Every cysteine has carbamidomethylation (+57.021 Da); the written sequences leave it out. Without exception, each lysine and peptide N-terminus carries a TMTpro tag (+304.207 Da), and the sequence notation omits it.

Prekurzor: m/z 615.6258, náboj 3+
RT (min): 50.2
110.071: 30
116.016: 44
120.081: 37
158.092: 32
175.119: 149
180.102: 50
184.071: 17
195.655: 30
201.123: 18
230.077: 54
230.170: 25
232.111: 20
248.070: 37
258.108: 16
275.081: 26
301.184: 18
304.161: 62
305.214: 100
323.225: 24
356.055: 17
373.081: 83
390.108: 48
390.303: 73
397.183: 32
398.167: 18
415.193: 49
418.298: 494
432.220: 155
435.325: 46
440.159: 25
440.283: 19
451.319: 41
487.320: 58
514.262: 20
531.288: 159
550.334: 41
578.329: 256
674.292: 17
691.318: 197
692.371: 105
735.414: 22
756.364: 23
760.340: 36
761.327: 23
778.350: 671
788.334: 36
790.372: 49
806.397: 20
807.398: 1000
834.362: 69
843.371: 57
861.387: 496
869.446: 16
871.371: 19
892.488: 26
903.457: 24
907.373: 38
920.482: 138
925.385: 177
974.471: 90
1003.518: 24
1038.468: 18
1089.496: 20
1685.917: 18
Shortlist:
1. LCNDLM[+15.9949]SCVQER - very high
PTMs: oxidation on M6; Bond coverage: 11 of 11; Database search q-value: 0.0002; Protein match: Protein kinase C and casein kinase substrate in neurons protein 1 (Pacsin1, Q9Z0W5); Taxon: Rattus norvegicus; Observed mass: 1843.856 Da
Assignments: 807.398 b4; 778.350 y6; 861.387 y7-CH4SO; 418.298 b1; 578.329 b2; 691.318 y5; 925.385 y7; 531.288 y4; 432.220 y3; 175.119 y1; 920.482 b5; 692.371 b3; 305.214 tag ion; 974.471 y8-CH4SO; 390.303 a1; 304.161 y2; 230.077 int(ND); 415.193 y3-NH3; 790.372 b4-NH3; 390.108 int(CND); 550.334 a2; 907.373 y7-H2O; 248.070 int(SC); 760.340 y6-H2O; 158.092 y1-NH3; 892.488 a5; 275.081 int(CN); 1003.518 b6-CH4SO; 903.457 b5-NH3; 761.327 y6-NH3; 1089.496 y9-CH4SO; 514.262 y4-NH3; 1038.468 y8; 674.292 y5-NH3; 258.108 int(QE)

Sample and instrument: The sample is from Rattus norvegicus. Conditions of this sample: material: hippocampus; time: young adult (8 weeks old at start); tmt mix: ethanol gavage and water gavage rats; fraction: 24. The peptides come from proteins digested with trypsin. Recorded on Q Exactive HF.